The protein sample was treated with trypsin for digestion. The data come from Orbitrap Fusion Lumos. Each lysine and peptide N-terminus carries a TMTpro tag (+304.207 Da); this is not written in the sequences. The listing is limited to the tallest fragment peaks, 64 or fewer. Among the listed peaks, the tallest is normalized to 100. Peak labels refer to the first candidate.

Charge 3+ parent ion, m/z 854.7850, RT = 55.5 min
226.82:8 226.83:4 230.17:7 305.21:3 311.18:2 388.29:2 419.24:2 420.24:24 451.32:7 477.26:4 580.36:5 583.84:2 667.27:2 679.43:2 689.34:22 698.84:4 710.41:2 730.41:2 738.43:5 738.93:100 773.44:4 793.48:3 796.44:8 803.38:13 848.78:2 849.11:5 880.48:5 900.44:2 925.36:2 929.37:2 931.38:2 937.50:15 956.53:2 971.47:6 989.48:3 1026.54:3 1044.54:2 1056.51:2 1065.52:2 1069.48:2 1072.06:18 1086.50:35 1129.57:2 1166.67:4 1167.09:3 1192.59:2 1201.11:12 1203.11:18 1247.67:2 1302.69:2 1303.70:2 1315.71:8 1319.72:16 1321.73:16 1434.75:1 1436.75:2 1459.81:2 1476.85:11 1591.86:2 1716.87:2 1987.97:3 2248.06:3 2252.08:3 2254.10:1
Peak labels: 451.32 y1; 580.36 y2; 679.43 y3; 793.48 y4; 956.53 y5; 1166.67 y7; 583.84 y7^2; 710.41 y9^2; 1476.85 y10; 738.93 y10^2; 1591.86 y11; 796.44 y11^2; 880.48 y13^2; 937.50 y14^2; 1072.06 y17^2; 420.24 b1; 477.26 b2; 689.34 b4; 803.38 b5; 900.44 b6; 971.47 b7; 1086.50 b8; 698.84 b11^2; 1056.51 b17^2; 1459.81 y10-NH3; 730.41 y10-NH3^2; 1069.48 b8-NH3; 848.78 precursor-H2O^3; 849.11 precursor-NH3^3; 311.18 internal GPR; 305.21 intact tag
Peptide call: DGPDNPAN(deam)GPRPLYNVEK (99%)
Mods: deamidation on N8
Elemental formula: C100[13C]14H178N26[15N]4O36
Error: -1.5 ppm
Bond coverage: 14 of 17